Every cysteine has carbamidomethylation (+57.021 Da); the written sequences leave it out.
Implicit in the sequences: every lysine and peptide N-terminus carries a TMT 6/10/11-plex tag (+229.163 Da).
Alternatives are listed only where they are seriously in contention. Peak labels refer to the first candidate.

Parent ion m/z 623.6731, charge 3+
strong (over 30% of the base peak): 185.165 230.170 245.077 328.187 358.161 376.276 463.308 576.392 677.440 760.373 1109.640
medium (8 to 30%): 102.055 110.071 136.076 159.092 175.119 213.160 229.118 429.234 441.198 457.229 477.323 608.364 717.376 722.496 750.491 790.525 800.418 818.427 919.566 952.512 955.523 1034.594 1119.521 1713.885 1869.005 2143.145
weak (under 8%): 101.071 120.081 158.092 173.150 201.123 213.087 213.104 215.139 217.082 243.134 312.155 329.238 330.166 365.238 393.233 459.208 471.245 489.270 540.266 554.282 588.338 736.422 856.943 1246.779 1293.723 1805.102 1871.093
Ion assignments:
1109.640 b5
760.373 y6
230.170 cleaved tag
1869.005 precursor
175.119 y1
159.092 immonium W
750.491 b2
722.496 a2
136.076 immonium Y
1119.521 y9
120.081 immonium F
393.233 b1
101.071 immonium Q
471.245 y3-H2O
1293.723 b7
158.092 y1-NH3
365.238 a1
Call: YKPFDPSSWQR [80%]; else VCVETVESGAMTK [10%]

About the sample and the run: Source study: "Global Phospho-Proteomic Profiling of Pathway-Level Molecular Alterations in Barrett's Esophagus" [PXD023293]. The sample was obtained from Homo sapiens. Conditions of this sample: material: esophageal biopsy; multiplexed: Barrett's esophagus, paired adjacent normal and non-Barrett's control biopsies. Digestion enzyme: trypsin. The instrument in this experiment was Q Exactive HF-X. The peak lists were processed by MaxQuant, which moves fragments of known charge to their 1+ m/z.